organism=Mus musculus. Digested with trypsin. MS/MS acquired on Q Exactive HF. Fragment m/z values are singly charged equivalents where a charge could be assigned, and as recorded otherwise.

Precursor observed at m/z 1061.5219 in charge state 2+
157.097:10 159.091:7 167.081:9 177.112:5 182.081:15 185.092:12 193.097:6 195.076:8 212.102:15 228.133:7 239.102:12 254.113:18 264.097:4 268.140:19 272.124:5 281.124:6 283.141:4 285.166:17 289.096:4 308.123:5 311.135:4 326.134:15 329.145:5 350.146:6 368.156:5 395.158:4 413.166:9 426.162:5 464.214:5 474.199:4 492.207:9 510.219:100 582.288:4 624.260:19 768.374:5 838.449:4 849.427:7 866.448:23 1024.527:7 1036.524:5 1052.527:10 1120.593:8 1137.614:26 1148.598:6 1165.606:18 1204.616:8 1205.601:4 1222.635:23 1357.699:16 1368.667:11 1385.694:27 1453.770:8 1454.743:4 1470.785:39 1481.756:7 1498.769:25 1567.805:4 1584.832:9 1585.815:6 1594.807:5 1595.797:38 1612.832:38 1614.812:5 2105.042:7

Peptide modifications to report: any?
No, none.

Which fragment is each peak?
157.10: int. PS-CO; 159.09: imm(W); 167.08: int. PS-H2O; 182.08: y1; 185.09: int. PS; 212.10: int. NP; 228.13: int. IN; 239.10: y2; 254.11: int. PSS-H2O; 268.14: b2-NH3; 272.12: int. PSS; 283.14: int. PGQ; 285.17: b2; 308.12: y3-H2O; 326.13: y3; 329.15: int. PSSG; 395.16: y4-H2O; 413.17: y4; 492.21: y5-H2O; 510.22: y5; 582.29: int. PGQGLE; 624.26: y6; 838.45: a8; 849.43: b8-NH3; 866.45: b8; 1024.53: a9; 1052.53: b9; 1137.61: a10; 1165.61: b10; 1204.62: b11-H2O; 1205.60: b11-NH3; 1222.64: b11; 1357.70: a12; 1368.67: b12-NH3; 1385.69: b12; 1470.79: a13; 1481.76: b13-NH3; 1498.77: b13; 1584.83: a14; 1594.81: b14-H2O; 1595.80: b14-NH3; 1612.83: b14

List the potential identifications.
QRPGQGLEWIGYINPSSGY
Probability: 99%

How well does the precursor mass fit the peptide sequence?
Error +0.6 ppm vs. calculated m/z 1061.5213.

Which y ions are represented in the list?
y1, y2, y3, y4, y5 and y6.

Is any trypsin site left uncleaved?
No missed sites.

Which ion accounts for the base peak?
For m/z 510.219, the assignment is y5: the last 5 residues (PSSGY), charge 1+.